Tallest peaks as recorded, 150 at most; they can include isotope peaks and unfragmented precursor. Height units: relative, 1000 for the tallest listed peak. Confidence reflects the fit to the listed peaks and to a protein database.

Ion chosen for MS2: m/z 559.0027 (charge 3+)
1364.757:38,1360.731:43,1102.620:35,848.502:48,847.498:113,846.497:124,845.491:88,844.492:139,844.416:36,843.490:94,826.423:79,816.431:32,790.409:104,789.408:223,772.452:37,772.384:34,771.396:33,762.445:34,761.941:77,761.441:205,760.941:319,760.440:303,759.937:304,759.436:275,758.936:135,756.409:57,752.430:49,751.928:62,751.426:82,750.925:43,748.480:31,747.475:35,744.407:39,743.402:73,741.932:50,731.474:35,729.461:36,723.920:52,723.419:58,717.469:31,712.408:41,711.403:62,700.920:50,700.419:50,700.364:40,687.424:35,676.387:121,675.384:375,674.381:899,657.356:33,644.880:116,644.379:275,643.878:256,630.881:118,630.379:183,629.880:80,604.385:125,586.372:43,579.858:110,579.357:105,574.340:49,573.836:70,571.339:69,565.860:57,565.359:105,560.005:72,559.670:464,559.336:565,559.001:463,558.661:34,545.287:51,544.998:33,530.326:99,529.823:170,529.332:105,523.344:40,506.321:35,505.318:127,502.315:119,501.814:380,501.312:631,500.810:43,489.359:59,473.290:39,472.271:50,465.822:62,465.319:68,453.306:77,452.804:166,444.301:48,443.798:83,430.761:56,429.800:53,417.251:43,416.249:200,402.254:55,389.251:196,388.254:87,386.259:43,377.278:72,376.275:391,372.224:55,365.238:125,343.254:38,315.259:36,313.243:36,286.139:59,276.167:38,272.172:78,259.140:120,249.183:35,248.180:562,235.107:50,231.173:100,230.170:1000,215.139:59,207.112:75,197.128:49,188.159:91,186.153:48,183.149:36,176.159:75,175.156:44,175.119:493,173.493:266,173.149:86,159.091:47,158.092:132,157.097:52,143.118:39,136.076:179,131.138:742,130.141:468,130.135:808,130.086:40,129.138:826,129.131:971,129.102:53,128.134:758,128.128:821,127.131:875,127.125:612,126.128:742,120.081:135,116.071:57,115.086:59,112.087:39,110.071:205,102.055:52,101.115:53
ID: (tmt)-WLK(tmt)DGVELTR
Estimated confidence: 99%
Formula: C71[13C]8H129N17[15N]2O20
Calculated mass: 1673.9870 Da
Mass error: -0.5 ppm
Explained intensity: 68%
Cleavages seen: 9 of 9
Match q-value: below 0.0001
Observed mass: 1673.986 Da
Fragment ions: 175.119 is y1; 276.167 is y2; 389.251 is y3; 674.381 is y6; 789.408 is y7; 573.836 is y8 2+; 630.379 is y9 2+; 416.249 is b1; 529.332 is b2; 443.798 is b3 2+; 501.312 is b4 2+; 529.823 is b5 2+; 579.357 is b6 2+; 643.878 is b7 2+; 700.419 is b8 2+; 158.092 is y1-NH3; 259.140 is y2-NH3; 372.224 is y3-NH3; 657.356 is y6-NH3; 771.396 is y7-H2O; 772.384 is y7-NH3; 741.932 is b9-H2O 2+; 388.254 is a1; 559.001 is precursor 3+; 286.139 is internal-GVE; 586.372 is internal-LK(tmt)D; 102.055 is immonium E; 112.087 is immonium R-NH3; 159.091 is immonium W; 230.170 is intact tag; 126.128 is reporter; 127.125 is reporter; 127.131 is reporter; 128.128 is reporter; 128.134 is reporter; 129.131 is reporter; 129.138 is reporter; 130.135 is reporter; 130.141 is reporter; 131.138 is reporter; 231.173 is intact tag 13C; 417.251 is b1 13C; 444.301 is b3 2+ 13C; 501.814 is b4 2+ 13C; 502.315 is b4 2+ 13C2; 530.326 is b5 2+ 13C; 559.336 is precursor 3+ 13C; 559.670 is precursor 3+ 13C2; 560.005 is precursor 3+ 13C3; 574.340 is y8 2+ 13C; 579.858 is b6 2+ 13C; 630.881 is y9 2+ 13C; 644.379 is b7 2+ 13C; 644.880 is b7 2+ 13C2; 675.384 is y6 13C; 676.387 is y6 13C2; 700.920 is b8 2+ 13C; 790.409 is y7 13C

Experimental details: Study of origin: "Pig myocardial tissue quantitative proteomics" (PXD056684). Organism of origin: Sus scrofa domesticus. Recorded for this sample: strain: Large White; material: myocardial tissue. The digestion used trypsin. Fragmentation was carried out by HCD, with Orbitrap Fusion as the instrument.